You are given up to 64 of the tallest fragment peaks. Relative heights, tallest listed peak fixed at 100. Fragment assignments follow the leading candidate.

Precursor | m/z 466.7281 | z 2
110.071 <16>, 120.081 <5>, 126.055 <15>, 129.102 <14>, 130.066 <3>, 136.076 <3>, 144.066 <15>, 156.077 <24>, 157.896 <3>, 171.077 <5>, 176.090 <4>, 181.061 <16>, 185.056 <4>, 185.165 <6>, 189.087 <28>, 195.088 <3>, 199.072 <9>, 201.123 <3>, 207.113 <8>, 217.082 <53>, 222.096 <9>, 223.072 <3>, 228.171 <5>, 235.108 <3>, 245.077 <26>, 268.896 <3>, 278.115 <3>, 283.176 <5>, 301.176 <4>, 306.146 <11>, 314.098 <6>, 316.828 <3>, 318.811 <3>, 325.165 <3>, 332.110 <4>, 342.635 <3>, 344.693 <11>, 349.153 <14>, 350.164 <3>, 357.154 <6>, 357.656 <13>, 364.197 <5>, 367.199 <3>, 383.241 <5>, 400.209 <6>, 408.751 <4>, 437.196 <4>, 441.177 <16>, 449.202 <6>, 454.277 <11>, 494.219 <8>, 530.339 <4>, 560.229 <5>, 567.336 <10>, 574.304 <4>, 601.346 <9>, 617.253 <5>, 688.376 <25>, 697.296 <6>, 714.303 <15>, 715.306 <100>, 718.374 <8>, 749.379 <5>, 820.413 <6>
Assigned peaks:
mz,ion
156.077,y1
383.241,y3
454.277,y4
601.346,y5
301.176,y5++
688.376,y6
344.693,y6++
245.077,b2
332.110,b3
400.209,y7-H2O++
314.098,b3-H2O
217.082,a2
306.146,internal SFA
110.071,immonium H
120.081,immonium F
Likeliest peptide: DESFAVKH
Posterior probability: 0.99
Modifications: none; Calculated monoisotopic mass: 931.4399 Da; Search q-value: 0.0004; Source protein: Peptidyl-prolyl cis-trans isomerase G (PPIG, Q13427); Protein positions: 97-104; Protein's organism: Homo sapiens; Precursor neutral mass: 931.442 Da

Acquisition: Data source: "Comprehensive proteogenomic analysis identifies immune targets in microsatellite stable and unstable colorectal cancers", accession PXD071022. The origin of the sample is Homo sapiens. Sample conditions: material: primary tumor tissue (large intestine); clinical group: colorectal adenocarcinoma; extract: HLA class I peptides (W6/32 immunoprecipitation). Protease: none. The instrument in this experiment was Orbitrap Ascend.